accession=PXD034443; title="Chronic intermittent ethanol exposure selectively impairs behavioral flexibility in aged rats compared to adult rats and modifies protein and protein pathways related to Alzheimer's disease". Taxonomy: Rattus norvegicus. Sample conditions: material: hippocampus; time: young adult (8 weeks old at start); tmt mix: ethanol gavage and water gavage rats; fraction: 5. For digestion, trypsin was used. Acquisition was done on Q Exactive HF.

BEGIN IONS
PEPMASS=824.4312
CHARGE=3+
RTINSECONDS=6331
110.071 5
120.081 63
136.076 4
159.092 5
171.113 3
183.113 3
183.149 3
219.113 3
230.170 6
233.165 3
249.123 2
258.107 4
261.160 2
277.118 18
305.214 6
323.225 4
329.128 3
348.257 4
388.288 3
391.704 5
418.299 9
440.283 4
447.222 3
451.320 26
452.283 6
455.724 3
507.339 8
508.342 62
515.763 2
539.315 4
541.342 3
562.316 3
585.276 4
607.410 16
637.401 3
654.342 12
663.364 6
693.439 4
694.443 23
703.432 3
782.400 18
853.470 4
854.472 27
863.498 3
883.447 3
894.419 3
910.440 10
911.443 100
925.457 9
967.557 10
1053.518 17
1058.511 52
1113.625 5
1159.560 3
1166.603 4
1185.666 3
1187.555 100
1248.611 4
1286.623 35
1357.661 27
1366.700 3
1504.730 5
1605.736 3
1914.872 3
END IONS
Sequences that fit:
  (tmtpro)-FSDQEFEVAFLC(cam)SVGK(tmtpro)	0.99
Modified residues: a TMTpro tag on the N-terminus, carbamidomethylation on C12 and a TMTpro tag on K16
Formula: C100[13C]14H173N21[15N]4O33S
Theoretical neutral mass: 2470.2699 Da
Mass error: +0.7 ppm
Matched intensity: 80%
Observed mass: 2470.272 Da
Assigned peaks:
120.081	F immonium
171.113	int. VA
219.113	int. AF
233.165	int. FL-CO
249.123	int. EF-CO
258.107	int. QE
261.160	int. FL
277.118	int. EF
305.214	tag ion
447.222	int. FEVA
451.320	y1
452.283	b1
508.342	y2
539.315	b2
607.410	y3
654.342	b3
694.443	y4
782.400	b4
854.472	y5
883.447	a5
894.419	b5-NH3
911.443	b5
967.557	y6
1058.511	b6
1159.560	a7
1185.666	y8
1187.555	b7
1286.623	b8
1357.661	b9
1504.730	b10